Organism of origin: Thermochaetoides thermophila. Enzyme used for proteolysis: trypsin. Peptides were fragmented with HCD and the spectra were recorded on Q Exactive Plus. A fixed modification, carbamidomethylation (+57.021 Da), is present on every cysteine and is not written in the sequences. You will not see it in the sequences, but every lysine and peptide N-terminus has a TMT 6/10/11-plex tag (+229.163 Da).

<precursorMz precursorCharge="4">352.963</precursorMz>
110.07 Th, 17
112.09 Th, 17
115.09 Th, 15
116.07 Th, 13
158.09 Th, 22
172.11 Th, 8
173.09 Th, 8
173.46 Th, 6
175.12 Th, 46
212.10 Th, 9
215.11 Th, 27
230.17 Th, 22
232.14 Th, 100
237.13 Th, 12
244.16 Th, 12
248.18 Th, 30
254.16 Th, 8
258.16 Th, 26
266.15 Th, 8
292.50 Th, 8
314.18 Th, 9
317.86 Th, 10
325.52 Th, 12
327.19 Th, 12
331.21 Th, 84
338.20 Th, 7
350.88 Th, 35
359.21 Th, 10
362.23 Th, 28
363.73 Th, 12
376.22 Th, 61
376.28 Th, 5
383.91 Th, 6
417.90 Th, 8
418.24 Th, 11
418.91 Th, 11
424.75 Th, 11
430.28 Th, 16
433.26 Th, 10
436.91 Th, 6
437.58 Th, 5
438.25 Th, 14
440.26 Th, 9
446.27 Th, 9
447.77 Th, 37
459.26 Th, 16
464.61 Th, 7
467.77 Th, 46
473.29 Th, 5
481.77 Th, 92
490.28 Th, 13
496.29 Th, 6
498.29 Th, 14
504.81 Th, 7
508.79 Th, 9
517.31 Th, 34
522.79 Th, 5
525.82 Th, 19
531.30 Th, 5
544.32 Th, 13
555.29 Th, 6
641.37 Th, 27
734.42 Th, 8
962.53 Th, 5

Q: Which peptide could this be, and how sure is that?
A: ERPRPNVVGR
Assignment confidence: secure

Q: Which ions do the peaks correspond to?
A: 112.09 = immonium R-17 | 158.09 = y1-17 | 175.12 = y1 | 212.10 = internal-PN | 215.11 = y2-17 | 230.17 = tag ion | 232.14 = y2 | 254.16 = internal-RP | 258.16 = b2(2+) | 314.18 = y3-17 | 327.19 = b6(3+) | 331.21 = y3 | 350.88 = y9(3+) | 359.21 = b1 | 376.22 = b4-17(2+) | 424.75 = b5-17(2+) | 430.28 = y4 | 433.26 = b5(2+) | 447.77 = y8(2+) | 481.77 = b6-17(2+) | 490.28 = b6(2+) | 498.29 = b2-17 | 517.31 = y9-17(2+) | 525.82 = y9(2+) | 531.30 = b7-17(2+) | 544.32 = y5 | 641.37 = y6 | 962.53 = b6-17

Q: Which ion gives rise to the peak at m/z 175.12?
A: m/z 175.12 = y1; the last residue (R), charge 1+.

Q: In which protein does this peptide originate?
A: ribose-phosphate diphosphokinase (CTHT_0035470, G0S6S9, Chaetomium thermophilum), residues 220 to 229.

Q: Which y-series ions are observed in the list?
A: y1, y2, y3, y4, y5, y6, y8 and y9.

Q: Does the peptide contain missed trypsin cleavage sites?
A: None present.